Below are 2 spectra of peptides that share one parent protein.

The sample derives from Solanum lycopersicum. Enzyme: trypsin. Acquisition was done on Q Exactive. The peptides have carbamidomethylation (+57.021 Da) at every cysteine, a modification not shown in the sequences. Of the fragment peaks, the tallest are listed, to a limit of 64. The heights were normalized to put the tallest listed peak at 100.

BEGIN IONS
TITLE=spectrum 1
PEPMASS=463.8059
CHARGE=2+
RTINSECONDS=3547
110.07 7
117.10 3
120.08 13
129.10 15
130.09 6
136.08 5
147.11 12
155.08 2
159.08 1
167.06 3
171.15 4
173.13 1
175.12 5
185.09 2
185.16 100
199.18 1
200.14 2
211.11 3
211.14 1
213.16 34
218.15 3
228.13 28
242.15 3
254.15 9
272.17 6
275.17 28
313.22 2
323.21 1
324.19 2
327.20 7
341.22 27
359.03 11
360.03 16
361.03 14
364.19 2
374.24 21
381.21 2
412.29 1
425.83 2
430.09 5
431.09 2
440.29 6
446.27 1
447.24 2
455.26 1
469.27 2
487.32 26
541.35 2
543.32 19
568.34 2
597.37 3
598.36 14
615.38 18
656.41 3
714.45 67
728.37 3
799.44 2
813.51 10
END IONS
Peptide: LVVQLVGAK
Est. probability: 99%
Ions assigned:
m/z 147.11: y(1)+
m/z 218.15: y(2)+
m/z 275.17: y(3)+
m/z 374.24: y(4)+
m/z 487.32: y(5)+
m/z 615.38: y(6)+
m/z 714.45: y(7)+
m/z 813.51: y(8)+
m/z 213.16: b(2)+
m/z 440.29: b(4)+
m/z 129.10: y(1)-H2O+
m/z 130.09: y(1)-NH3+
m/z 200.14: y(2)-H2O+
m/z 598.36: y(6)-NH3+
m/z 185.16: a(2)+
m/z 412.29: a(4)+
m/z 228.13: internal VQ
m/z 242.15: internal QL
m/z 327.20: internal VVQ
m/z 341.22: internal VQL

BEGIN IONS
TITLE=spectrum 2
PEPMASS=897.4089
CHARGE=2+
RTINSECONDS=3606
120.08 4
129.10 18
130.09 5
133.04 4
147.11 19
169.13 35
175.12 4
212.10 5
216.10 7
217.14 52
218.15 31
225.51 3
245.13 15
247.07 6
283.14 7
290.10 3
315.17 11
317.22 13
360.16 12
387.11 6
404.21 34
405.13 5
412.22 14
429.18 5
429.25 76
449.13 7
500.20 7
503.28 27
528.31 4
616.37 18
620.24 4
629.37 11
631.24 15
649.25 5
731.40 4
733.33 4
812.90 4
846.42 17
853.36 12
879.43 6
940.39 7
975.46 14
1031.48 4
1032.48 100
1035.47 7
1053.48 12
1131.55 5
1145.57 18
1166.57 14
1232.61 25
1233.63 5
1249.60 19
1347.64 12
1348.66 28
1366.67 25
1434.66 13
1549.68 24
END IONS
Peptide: IMDSDSIGEDDIVGEAK
Est. probability: 99%
Ions assigned:
m/z 147.11: y(1)+
m/z 218.15: y(2)+
m/z 404.21: y(4)+
m/z 503.28: y(5)+
m/z 616.37: y(6)+
m/z 731.40: y(7)+
m/z 846.42: y(8)+
m/z 975.46: y(9)+
m/z 1032.48: y(10)+
m/z 1145.57: y(11)+
m/z 1232.61: y(12)+
m/z 1347.64: y(13)+
m/z 1434.66: y(14)+
m/z 1549.68: y(15)+
m/z 245.13: b(2)+
m/z 360.16: b(3)+
m/z 649.25: b(6)+
m/z 129.10: y(1)-H2O+
m/z 130.09: y(1)-NH3+
m/z 429.18: b(4)-H2O+
m/z 631.24: b(6)-H2O+
m/z 217.14: a(2)+
m/z 247.07: internal MD
m/z 290.10: internal SDS
m/z 405.13: internal DSDS
m/z 449.13: internal MDSD
Probably mixed in: GLCGDHNVSLITVPNAK, charge 2, m/z 897.96; its peaks: y(4)+ 429.25, y(5)+ 528.31, y(6)+ 629.37, b(8)+ 853.36, b(9)+ 940.39, b(10)+ 1053.48, b(11)+ 1166.57, b(13)+ 1366.67

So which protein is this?
C2 domain-containing protein (A0A3Q7HVV1).

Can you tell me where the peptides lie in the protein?
LVVQLVGAK (6-14), IMDSDSIGEDDIVGEAK (71-87).

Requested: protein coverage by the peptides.
26 of 137 amino acid residues (19%).